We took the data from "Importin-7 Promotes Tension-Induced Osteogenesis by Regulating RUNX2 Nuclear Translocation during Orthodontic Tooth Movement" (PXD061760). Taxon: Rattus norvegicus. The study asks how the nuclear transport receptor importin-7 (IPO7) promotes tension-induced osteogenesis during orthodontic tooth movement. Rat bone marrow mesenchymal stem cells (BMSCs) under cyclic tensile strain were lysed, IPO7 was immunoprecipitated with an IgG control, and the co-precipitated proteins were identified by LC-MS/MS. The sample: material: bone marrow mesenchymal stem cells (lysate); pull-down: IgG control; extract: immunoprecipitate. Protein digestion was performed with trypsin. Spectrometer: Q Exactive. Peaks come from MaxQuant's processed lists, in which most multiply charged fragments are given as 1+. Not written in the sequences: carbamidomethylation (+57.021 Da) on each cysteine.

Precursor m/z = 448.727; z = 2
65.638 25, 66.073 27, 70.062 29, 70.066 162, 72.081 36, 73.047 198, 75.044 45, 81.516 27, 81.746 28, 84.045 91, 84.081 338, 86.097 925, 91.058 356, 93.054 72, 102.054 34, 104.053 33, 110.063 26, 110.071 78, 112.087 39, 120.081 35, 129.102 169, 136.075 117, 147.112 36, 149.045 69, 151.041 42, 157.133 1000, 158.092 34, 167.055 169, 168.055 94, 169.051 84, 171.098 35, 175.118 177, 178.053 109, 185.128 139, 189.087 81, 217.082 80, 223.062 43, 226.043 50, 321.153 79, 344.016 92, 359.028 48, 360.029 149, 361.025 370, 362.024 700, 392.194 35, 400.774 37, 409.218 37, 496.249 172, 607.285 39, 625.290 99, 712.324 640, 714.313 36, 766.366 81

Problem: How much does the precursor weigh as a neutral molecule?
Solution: By the relation M = (m/z − 1.00728) × 2, M is 895.439 Da.

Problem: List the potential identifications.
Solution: ALSESYAR - confident, 99%

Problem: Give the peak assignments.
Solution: [(157.133, "a(2)"), (86.097, "immonium L/I"), (712.324, "y(6)"), (175.118, "y(1)"), (496.249, "y(4)"), (185.128, "b(2)"), (136.075, "immonium Y"), (625.290, "y(5)"), (84.045, "immonium E-18"), (189.087, "internal-SE-28"), (217.082, "internal-SE"), (607.285, "y(5)-18"), (112.087, "immonium R-17"), (409.218, "y(3)"), (392.194, "y(3)-17"), (102.054, "immonium E"), (158.092, "y(1)-17")]

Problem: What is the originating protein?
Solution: BRD3 opposite strand (Brd3os, A0ABK0LIF6), residues 11 to 18.

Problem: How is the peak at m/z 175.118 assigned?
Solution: At m/z 175.118 the ion is y(1), which denotes the last residue (R), charge 1+.

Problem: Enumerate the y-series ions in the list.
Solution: y1, y3, y4, y5 and y6.